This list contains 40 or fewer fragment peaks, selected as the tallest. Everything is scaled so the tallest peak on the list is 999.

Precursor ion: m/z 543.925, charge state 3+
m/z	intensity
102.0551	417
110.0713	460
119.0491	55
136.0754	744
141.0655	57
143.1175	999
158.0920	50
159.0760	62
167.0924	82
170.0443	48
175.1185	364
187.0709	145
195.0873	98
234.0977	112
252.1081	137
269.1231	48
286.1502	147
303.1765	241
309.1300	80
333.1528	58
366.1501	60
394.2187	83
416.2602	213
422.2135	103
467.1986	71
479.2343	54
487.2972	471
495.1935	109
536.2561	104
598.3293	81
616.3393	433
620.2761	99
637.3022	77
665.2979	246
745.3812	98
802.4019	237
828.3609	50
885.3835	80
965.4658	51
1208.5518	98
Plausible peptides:
1) [+57.0215]-IGGHGGEYGEEALQR | 0.65
2) IGGH[+57.0215]GGEYGEEALQR | 0.05
3) another sequence or form | 0.30
Localization is not certain.
Observed mass: 1628.753 Da
Interpreted peaks for the first candidate: 102.06 is imm. E, 110.07 is imm. H, 136.08 is imm. Y, 143.12 is a1, 158.09 is y1-NH3, 159.08 is internal GE-CO, 167.09 is internal GH-CO, 175.12 is y1, 187.07 is internal GE, 195.09 is internal GH, 252.11 is internal GGH, 286.15 is y2-NH3, 303.18 is y2, 309.13 is internal GGHG, 333.15 is b7++, 394.22 is a4, 416.26 is y3, 422.21 is b4, 479.23 is b5, 487.30 is y4, 536.26 is b6, 598.33 is y5-H2O, 616.34 is y5, 637.30 is a7, 665.30 is b7, 745.38 is y6, 802.40 is y7, 828.36 is b8, 885.38 is b9, 965.47 is y8, 1208.55 is y11

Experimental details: The sample material stems from Rattus norvegicus. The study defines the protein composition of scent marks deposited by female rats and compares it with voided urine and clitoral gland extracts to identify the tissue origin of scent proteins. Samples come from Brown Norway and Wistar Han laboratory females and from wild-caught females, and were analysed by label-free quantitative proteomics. Sample conditions: method: nanoLC-MS/MS, data-dependent acquisition, label-free. Proteolysis: trypsin.